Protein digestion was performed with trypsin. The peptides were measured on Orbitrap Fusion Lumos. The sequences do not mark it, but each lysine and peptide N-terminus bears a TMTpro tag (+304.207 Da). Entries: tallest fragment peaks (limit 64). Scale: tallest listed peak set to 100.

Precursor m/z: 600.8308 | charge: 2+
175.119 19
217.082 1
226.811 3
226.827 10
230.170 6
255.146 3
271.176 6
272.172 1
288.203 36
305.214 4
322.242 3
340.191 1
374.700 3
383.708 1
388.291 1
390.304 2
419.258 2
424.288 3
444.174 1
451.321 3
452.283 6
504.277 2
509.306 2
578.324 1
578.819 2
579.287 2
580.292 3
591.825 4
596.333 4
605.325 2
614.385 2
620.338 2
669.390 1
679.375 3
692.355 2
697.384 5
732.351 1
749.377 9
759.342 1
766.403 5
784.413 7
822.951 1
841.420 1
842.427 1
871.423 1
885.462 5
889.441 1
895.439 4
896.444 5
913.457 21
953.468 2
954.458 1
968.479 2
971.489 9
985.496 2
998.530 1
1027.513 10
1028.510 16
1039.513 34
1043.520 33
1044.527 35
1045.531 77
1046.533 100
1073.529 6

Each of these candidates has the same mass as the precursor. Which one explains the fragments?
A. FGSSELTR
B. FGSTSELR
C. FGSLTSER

FGSTSELR, candidate B.

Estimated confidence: 0.99
Marked peaks: 175.119 is y1 +R, 288.203 is y2 +L, 504.277 is y4 +SE, 605.325 is y5 +T, 692.355 is y6 +S, 749.377 is y7 +G, 452.283 is b1 +F, 509.306 is b2 +G, 596.333 is b3 +S, 697.384 is b4 +T, 784.413 is b5 +S, 913.457 is b6 +E, 271.176 is y2-NH3, 732.351 is y7-NH3, 578.324 is b3-H2O, 679.375 is b4-H2O, 766.403 is b5-H2O, 895.439 is b6-H2O, 424.288 is a1, 669.390 is a4, 885.462 is a6, 591.825 is p-H2O^2, 305.214 is whole tag